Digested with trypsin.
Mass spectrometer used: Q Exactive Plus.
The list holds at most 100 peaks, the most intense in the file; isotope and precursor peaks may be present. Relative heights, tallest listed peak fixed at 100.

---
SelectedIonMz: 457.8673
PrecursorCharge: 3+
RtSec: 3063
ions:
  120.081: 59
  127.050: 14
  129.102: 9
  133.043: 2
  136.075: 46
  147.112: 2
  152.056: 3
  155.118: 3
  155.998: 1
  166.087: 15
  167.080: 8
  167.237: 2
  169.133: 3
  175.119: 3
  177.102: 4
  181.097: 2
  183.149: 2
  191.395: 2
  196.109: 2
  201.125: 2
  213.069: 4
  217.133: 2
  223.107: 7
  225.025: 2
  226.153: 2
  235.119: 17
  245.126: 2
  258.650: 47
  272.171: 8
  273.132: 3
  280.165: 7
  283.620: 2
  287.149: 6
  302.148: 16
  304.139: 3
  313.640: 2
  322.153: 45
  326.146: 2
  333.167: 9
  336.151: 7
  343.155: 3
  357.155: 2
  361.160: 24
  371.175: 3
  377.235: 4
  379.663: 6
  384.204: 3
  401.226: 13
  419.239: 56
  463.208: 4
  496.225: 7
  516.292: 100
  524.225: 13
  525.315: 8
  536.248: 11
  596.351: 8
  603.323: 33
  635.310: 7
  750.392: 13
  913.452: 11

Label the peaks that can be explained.
y2 +RP (272.171) | y3 +F (419.239) | y4 +P (516.292) | y4++ (258.650) | y5 +S (603.323) | y6 +F (750.392) | y7 +Y (913.452) | b2 +GS(ph) (225.025) | y3-H2O (401.226) | b2-H3PO4 (127.050) | b4-H3PO4 (361.160) | b5-H3PO4 (524.225) | b6-H3PO4++ (336.151) | b7-H3PO4++ (379.663) | PF-CO internal (217.133) | PH internal (235.119) | PF internal (245.126) | imm. F (120.081) | imm. Y (136.075)

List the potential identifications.
GS(ph)PHYFSPFRP 99%

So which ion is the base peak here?
For m/z 516.292, the assignment is y4: the last 4 residues (PFRP), charge 1+.

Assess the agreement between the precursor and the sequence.
Taking 457.8676 as the calculated m/z, the error equals -0.6 ppm.

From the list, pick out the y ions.
y2, y3, y4, y5, y6 and y7.